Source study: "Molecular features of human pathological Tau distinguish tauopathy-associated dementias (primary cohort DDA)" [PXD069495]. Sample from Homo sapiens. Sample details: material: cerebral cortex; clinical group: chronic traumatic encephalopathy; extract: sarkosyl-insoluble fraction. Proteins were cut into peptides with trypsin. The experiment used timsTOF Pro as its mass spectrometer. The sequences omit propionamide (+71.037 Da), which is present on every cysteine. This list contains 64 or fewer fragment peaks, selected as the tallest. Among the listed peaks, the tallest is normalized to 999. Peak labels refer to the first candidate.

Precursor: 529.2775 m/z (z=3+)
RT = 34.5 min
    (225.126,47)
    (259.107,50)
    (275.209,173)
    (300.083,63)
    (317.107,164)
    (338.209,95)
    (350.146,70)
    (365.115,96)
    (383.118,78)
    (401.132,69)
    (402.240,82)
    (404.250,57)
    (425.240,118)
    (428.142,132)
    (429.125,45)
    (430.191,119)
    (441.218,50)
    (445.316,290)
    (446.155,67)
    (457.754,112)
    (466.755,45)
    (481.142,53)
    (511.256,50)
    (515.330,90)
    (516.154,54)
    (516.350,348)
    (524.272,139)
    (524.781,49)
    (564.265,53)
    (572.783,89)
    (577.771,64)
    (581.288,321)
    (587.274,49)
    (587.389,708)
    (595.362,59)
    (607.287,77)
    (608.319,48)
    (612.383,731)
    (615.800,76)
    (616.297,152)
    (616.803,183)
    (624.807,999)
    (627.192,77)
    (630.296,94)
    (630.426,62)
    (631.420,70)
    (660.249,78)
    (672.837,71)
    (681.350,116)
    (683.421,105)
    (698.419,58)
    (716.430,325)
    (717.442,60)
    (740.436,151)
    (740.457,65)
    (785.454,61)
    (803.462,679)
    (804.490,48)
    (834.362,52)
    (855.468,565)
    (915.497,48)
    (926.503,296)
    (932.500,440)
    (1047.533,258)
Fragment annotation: [(275.209, "y2"), (445.316, "y4"), (516.350, "y5"), (587.389, "y6"), (716.430, "y7"), (803.462, "y8"), (402.240, "y8^2+"), (932.500, "y9"), (466.755, "y9^2+"), (1047.533, "y10"), (524.272, "y10^2+"), (581.288, "y11^2+"), (624.807, "y12^2+"), (681.350, "y13^2+"), (225.126, "b2"), (338.209, "b3"), (425.240, "b4"), (698.419, "y7-18"), (785.454, "y8-18"), (457.754, "y9-18^2+"), (572.783, "y11-17^2+"), (615.800, "y12-18^2+"), (616.297, "y12-17^2+"), (672.837, "y13-17^2+"), (317.107, "int(SND)"), (430.191, "int(LSND)"), (446.155, "int(SNDE)"), (616.803, "y12-17^2+ iso1")]
Candidates: {"[Glu->pyro-Glu]-ELLSNDESEAAGLKK": "75%"}